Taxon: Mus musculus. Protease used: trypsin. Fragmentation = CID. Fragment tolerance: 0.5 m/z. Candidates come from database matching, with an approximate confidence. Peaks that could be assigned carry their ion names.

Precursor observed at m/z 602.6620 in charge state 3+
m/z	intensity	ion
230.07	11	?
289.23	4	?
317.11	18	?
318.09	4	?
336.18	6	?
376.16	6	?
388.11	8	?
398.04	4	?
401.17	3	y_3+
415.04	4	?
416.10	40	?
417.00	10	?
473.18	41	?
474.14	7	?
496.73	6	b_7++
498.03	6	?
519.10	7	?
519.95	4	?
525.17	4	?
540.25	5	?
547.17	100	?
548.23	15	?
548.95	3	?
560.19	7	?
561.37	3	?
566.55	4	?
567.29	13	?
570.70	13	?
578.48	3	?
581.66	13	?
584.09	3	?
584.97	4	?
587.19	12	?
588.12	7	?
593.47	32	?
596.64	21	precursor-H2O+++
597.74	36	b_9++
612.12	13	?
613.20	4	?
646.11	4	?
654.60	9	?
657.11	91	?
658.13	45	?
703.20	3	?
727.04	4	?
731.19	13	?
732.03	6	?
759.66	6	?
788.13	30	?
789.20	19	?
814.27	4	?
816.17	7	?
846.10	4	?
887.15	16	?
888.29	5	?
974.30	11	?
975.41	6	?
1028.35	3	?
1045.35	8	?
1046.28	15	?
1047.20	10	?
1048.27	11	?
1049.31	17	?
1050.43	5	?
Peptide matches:
#1 (tmt)-RGVEGTYSDNPIIR 90%
Elemental formula: C75[13C]4H129N22[15N]O25 | Calculated monoisotopic mass: 1804.9635 Da | Precursor mass error: +0.4 ppm | Share of listed intensity explained: 8% | Bonds covered: 3 of 13 | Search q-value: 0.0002 | Source protein: N-acetylglucosamine-1-phosphotransferase subunits alpha/beta (Gnptab, Q69ZN6) | Residues: 574-587 | Taxon: Mus musculus | Order taken from the database: R1-Y7, S8-D9, N10-P11, I12-R14